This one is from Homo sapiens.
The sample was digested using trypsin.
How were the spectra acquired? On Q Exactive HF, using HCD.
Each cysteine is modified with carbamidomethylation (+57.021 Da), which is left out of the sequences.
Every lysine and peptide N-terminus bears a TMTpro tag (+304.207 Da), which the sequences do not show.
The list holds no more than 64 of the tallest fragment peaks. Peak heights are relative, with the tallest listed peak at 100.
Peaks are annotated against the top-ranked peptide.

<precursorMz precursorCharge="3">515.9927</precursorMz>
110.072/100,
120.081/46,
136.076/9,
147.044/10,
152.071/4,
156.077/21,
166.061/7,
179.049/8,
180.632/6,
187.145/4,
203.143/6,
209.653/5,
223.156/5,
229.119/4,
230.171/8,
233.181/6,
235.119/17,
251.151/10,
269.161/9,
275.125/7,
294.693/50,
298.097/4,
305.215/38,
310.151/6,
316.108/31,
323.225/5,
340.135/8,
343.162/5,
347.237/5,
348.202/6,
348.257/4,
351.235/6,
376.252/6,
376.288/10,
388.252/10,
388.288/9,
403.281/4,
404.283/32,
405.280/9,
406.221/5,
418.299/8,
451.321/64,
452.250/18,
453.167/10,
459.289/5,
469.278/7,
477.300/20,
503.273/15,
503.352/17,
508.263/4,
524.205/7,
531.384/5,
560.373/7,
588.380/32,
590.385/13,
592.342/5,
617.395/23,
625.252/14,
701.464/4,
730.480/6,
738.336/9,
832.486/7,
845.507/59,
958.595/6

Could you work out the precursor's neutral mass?
Applying (m/z − 1.00728) × 3 yields 1544.956 Da.

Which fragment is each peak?
110.072 = immonium H | 223.156 = IH-CO internal | 229.119 = LD internal | 251.151 = IH internal | 294.693 = y2^2 | 305.215 = whole tag | 343.162 = GGLD internal | 351.235 = y3^2 | 376.288 = a1 | 404.283 = b1 | 451.321 = y1 | 503.352 = b2 | 560.373 = b3 | 588.380 = y2 | 617.395 = b4 | 701.464 = y3 | 730.480 = b5 | 845.507 = b6 | 958.595 = b7

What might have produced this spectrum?
VVGGLDIHK (confident)